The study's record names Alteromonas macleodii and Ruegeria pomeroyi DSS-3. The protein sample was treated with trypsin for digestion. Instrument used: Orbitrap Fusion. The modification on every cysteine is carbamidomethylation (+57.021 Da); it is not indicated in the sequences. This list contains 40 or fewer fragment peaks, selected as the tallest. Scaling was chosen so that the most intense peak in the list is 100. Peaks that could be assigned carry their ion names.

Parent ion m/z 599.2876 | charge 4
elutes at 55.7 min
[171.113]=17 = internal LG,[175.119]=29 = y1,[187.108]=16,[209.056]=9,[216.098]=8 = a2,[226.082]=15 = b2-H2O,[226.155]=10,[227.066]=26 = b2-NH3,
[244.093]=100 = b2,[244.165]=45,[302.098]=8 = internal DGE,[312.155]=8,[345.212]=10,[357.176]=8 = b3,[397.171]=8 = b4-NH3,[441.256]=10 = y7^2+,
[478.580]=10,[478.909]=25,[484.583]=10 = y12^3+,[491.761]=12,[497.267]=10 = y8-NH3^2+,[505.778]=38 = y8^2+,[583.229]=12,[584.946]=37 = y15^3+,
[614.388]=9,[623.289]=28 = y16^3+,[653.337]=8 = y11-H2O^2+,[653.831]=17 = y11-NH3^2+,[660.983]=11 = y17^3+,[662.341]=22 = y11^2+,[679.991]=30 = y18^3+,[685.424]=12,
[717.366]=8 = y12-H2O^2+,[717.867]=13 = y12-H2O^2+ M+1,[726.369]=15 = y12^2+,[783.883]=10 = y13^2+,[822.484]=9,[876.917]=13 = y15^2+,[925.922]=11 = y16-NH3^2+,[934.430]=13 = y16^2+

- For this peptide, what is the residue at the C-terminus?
  That is arginine (R).

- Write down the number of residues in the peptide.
  Peptide length = 21 residues.

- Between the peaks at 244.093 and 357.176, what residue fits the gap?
  Observed difference: 113.083. Matching residue: leucine or isoleucine (L/I). Residue mass: 113.084.

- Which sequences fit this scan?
  1) DQLGLDGEDQPTDERPARPER (0.99)
Probable second peptide in the scan: DVCHALGVTPK/2 at m/z 598.81, with 244.17 (y2); 345.21 (y3); 583.23 (b5); 614.39 (y6); 685.42 (y7); 822.48 (y8)